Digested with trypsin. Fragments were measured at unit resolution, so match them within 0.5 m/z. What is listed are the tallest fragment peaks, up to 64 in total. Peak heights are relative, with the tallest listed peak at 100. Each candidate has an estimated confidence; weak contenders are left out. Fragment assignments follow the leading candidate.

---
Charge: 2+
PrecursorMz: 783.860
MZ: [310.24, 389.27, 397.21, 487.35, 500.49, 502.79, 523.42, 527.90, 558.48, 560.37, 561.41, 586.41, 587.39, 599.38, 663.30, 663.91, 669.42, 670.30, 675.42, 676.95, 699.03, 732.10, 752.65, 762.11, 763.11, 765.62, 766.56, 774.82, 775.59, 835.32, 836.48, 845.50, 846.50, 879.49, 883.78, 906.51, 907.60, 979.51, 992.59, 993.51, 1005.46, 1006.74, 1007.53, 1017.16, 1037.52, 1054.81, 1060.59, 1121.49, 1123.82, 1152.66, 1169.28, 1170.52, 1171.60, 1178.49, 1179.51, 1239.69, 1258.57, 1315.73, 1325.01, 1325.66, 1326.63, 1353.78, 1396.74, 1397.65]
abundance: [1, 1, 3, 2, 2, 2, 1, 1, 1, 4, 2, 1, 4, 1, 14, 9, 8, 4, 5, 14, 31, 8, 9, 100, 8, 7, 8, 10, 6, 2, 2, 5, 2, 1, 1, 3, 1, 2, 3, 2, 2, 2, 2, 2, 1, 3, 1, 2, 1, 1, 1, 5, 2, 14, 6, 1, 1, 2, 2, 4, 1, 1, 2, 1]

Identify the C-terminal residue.
Lysine, symbol K.

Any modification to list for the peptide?
Yes, modified as follows: oxidation on M7.

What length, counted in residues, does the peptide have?
Length: 14 residues.

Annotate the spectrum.
397.21 y3, 560.37 y4, 675.42 y5, 845.50 y7, 992.59 y8, 1121.49 y9, 1178.49 y10, 1325.66 y11, 663.30 y11++, 1396.74 y12, 699.03 y12++, 1170.52 b11, 774.82 precursor-H2O++, 846.50 y7 isotope, 993.51 y8 isotope, 1171.60 b11 isotope, 1179.51 y10 isotope, 1326.63 y11 isotope, 1397.65 y12 isotope

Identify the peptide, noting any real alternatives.
AVAFGEM[Oxidation]GLDYSYK
Estimated probability: 0.98

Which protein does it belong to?
3'-5' RNA nuclease TATDN2 (TATDN2, Q93075), residues 588 to 601.

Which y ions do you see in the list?
y3, y4, y5, y7, y8, y9, y10, y11 and y12.

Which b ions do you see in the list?
b11.